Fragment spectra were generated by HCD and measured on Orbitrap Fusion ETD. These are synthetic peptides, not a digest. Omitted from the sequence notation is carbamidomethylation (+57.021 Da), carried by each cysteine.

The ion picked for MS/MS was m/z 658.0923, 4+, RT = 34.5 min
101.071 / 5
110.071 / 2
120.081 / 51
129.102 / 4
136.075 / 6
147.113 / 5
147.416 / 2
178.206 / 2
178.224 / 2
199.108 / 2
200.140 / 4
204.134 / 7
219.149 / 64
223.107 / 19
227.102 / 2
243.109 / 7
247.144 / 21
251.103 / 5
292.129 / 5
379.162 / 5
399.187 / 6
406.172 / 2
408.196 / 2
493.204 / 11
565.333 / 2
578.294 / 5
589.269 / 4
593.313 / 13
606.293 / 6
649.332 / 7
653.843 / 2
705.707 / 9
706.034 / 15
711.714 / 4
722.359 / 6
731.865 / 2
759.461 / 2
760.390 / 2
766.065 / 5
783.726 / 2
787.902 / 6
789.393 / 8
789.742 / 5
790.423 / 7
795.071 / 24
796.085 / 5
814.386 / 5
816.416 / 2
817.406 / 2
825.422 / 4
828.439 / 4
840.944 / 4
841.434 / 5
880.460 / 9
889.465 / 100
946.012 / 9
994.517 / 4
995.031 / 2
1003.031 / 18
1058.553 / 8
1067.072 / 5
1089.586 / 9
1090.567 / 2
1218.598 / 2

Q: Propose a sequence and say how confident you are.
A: FVSYQNIPTHQAQAWRHFTIGK (secure, 99%)

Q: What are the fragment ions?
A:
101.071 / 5 imm Q
110.071 / 2 imm H
120.081 / 51 imm F
129.102 / 4 y1-H2O
136.075 / 6 imm Y
147.113 / 5 y1
147.416 / 2 unassigned
178.206 / 2 unassigned
178.224 / 2 unassigned
199.108 / 2 internal PT
200.140 / 4 unassigned
204.134 / 7 y2
219.149 / 64 a2
223.107 / 19 internal SY-CO
227.102 / 2 unassigned
243.109 / 7 internal QN
247.144 / 21 b2
251.103 / 5 internal SY
292.129 / 5 internal YQ
379.162 / 5 internal SYQ
399.187 / 6 unassigned
406.172 / 2 internal YQN
408.196 / 2 unassigned
493.204 / 11 internal SYQN
565.333 / 2 y5
578.294 / 5 unassigned
589.269 / 4 unassigned
593.313 / 13 y15^3
606.293 / 6 unassigned
649.332 / 7 b11-H2O^2
653.843 / 2 parent-NH3^4
705.707 / 9 unassigned
706.034 / 15 unassigned
711.714 / 4 y18^3
722.359 / 6 unassigned
731.865 / 2 unassigned
759.461 / 2 unassigned
760.390 / 2 unassigned
766.065 / 5 y19^3
783.726 / 2 unassigned
787.902 / 6 unassigned
789.393 / 8 unassigned
789.742 / 5 unassigned
790.423 / 7 y13^2
795.071 / 24 y20^3
796.085 / 5 unassigned
814.386 / 5 unassigned
816.416 / 2 unassigned
817.406 / 2 unassigned
825.422 / 4 unassigned
828.439 / 4 unassigned
840.944 / 4 y14^2
841.434 / 5 y14^2+i
880.460 / 9 y15-H2O^2
889.465 / 100 y15^2
946.012 / 9 y16^2
994.517 / 4 y17-NH3^2
995.031 / 2 y17-NH3^2+i
1003.031 / 18 y17^2
1058.553 / 8 y18-NH3^2
1067.072 / 5 y18^2
1089.586 / 9 unassigned
1090.567 / 2 unassigned
1218.598 / 2 unassigned